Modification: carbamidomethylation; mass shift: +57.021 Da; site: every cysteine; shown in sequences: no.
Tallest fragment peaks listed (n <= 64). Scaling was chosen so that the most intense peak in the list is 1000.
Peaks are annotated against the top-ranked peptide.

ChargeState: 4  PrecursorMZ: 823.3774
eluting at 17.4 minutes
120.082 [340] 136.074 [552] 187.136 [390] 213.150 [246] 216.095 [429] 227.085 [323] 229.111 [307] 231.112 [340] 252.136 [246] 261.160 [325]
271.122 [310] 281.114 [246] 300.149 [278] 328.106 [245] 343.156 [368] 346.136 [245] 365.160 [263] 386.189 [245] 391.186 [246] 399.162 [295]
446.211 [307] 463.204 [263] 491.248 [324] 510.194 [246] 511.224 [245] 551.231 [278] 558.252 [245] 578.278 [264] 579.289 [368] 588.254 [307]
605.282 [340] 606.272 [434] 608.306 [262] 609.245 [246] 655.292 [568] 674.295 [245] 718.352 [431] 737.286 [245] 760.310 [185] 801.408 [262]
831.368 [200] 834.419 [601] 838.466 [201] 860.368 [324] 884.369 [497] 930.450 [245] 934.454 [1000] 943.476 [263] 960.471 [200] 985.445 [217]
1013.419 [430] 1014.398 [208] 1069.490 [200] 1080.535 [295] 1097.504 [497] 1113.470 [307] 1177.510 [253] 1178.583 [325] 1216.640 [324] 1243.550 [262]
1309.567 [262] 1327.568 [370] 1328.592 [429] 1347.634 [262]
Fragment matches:
* 261.160 = y2 +NK
* 491.248 = y4 +TE
* 605.282 = y5 +N
* 718.352 = y6 +I
* 934.454 = y8 +TD
* 1097.504 = y9 +Y
* 1347.634 = y11 +SY
* 674.295 = y11^2
* 606.272 = b5
* 884.369 = b7 +YD
* 1013.419 = b8 +E
* 1327.568 = b11 +VSQ
* 1243.550 = y10-17
* 588.254 = b5-18
* 1309.567 = b11-18
* 655.292 = b11-18^2
* 578.278 = a5
* 446.211 = int. VSQM
* 551.231 = int. YSHY
* 120.082 = F immonium
* 136.074 = Y immonium
* 1328.592 = b11 isotope
Match: FAYSHYDEVSQMVIATTSYYTDINTENK (good, 90%)
Theoretical neutral mass: 3289.4761 Da
Precursor mass error: +1.3 ppm
Explained intensity: 43%
Bonds covered: 11 of 27
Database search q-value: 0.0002
Observed mass: 3289.480 Da
Stretches of unproven order: F1-H5, Y6-D7, V9-Q11, M12-T17, S18-Y19, T21-D22, T25-E26, N27-K28

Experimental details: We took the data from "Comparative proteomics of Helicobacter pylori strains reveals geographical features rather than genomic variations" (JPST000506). Sample conditions: organism: Helicobacter pylori. The proteins underwent trypsin digestion.